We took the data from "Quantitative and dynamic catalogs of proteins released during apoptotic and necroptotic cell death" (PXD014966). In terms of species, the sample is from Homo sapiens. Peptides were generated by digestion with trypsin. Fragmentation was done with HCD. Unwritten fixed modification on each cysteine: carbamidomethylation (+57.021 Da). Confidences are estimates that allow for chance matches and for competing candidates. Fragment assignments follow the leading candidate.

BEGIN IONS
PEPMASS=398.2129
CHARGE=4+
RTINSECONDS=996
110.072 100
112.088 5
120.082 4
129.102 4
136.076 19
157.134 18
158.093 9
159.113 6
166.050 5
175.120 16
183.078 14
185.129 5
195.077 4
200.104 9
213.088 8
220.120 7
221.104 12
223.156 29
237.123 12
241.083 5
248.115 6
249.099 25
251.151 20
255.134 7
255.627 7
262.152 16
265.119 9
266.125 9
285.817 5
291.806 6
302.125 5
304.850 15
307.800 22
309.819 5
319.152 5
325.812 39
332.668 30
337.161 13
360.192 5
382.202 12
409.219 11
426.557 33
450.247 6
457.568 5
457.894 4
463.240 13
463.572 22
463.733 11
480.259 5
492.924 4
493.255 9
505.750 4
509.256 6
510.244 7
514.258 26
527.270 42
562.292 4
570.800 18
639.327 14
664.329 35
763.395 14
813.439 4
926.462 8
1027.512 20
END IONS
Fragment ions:
* 175.120 = y1
* 262.152 = y2
* 527.270 = y4
* 664.329 = y5
* 332.668 = y5++
* 763.395 = y6
* 382.202 = y6++
* 255.134 = y6+++
* 926.462 = y7
* 463.733 = y7++
* 1027.512 = y8
* 514.258 = y8++
* 570.800 = y9++
* 639.327 = y10++
* 426.557 = y10+++
* 492.924 = y12+++
* 185.129 = b2
* 450.247 = b4
* 158.093 = y1-NH3
* 509.256 = y4-H2O
* 510.244 = y4-NH3
* 255.627 = y4-NH3++
* 505.750 = y8-NH3++
* 562.292 = y9-NH3++
* 157.134 = a2
* 200.104 = internal AQ
* 223.156 = internal HI-CO
* 237.123 = internal TY-CO
* 251.151 = internal HI
* 265.119 = internal TY
* 266.125 = internal QH
* 337.161 = internal AQH
* 480.259 = internal QHIT
* 110.072 = immonium H
* 112.088 = immonium R-NH3
* 136.076 = immonium Y
Likeliest peptide: LAQHITYVHQHSR
Confidence: 99%
Mass error: +0.1 ppm; Bond coverage: 11 of 12; Protein: DNA replication licensing factor MCM7 (MCM7, P33993); Location: 533-545; Order not shown by the fragments: Q10-H11